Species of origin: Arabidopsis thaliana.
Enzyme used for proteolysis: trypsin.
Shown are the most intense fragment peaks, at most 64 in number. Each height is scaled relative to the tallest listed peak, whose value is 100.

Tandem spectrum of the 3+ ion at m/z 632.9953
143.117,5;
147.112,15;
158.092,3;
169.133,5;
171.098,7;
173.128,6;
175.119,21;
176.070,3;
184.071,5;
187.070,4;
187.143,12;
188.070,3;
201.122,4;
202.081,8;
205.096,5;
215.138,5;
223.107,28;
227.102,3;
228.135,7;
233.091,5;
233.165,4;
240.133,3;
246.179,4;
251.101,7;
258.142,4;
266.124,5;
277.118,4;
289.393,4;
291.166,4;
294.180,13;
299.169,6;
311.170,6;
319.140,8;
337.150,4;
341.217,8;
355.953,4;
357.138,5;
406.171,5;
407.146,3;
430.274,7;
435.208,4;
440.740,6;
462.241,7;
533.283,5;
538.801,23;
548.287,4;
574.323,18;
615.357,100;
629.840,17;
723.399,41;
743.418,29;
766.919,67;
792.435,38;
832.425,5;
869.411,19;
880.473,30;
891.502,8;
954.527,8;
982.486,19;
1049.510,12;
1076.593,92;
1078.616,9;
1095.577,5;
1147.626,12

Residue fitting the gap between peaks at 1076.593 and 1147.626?
The residue mass of alanine (A) is 71.037, which matches the gap of 71.033.

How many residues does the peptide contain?
Number of residues: 18.

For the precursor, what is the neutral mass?
1895.964 Da, calculated as (m/z − 1.00728) × 3.

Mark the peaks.
y1 +R = 175.12, y5 = 615.36, y6 +Q = 743.42, y7 +H = 880.47, y7++ = 440.74, y9 +PV = 1076.59, y9++ = 538.80, y10 +A = 1147.63, y10++ = 574.32, y13++ +GLQ = 723.40, y14++ +S = 766.92, b3 +GGS = 202.08, y1-NH3 = 158.09, y11-NH3++ = 629.84, b3-H2O = 184.07, internal-SY-CO = 223.11, internal-SY-H2O = 233.09, internal-SGL-H2O = 240.13, internal-SY = 251.10, internal-SGL = 258.14, internal-HQ = 266.12, internal-GLQ = 299.17, internal-PVHQ = 462.24

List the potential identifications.
GGSYSGLQAPVHQPPFVR [confident, 99%]

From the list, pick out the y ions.
y1, y5, y6, y7, y9, y10, y13 and y14.